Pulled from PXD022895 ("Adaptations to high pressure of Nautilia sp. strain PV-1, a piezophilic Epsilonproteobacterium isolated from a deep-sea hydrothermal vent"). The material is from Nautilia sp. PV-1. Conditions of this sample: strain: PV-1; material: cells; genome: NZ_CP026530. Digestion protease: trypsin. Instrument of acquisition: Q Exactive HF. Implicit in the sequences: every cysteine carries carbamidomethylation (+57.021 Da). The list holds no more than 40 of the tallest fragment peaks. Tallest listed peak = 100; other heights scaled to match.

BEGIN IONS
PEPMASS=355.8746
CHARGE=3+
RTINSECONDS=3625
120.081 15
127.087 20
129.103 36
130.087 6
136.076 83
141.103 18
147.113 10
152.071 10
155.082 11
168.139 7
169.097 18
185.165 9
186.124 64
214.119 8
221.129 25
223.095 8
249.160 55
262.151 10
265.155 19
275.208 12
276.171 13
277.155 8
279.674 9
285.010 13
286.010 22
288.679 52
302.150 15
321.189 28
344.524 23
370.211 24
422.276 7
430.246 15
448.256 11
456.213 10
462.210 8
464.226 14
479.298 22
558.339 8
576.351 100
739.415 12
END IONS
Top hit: NVIYPGFKK
ID confidence: 0.99
Monoisotopic mass: 1064.6019 Da; Backbone bonds with an ion: 7 of 8; Protein match: Iron-sulfur cluster carrier protein (NAMH_0347, B9L812); Residues: 11-19; Precursor neutral mass: 1064.602 Da; Cleavage: one end was not made by the enzyme; Residues whose order the peaks leave open: N1-V2
Fragment ions: {"576.351": "y5", "136.076": "Y immonium", "186.124": "a2", "249.160": "internal IY-CO", "288.679": "y5^2", "129.103": "y1-H2O", "370.211": "y6^2", "479.298": "y4", "127.087": "internal PG-CO", "120.081": "F immonium", "430.246": "internal PGFK", "302.150": "internal PGF", "276.171": "internal FK", "739.415": "y6", "275.208": "y2", "155.082": "internal PG", "147.113": "y1", "214.119": "b2", "277.155": "internal IY", "422.276": "y3", "130.087": "y1-NH3"}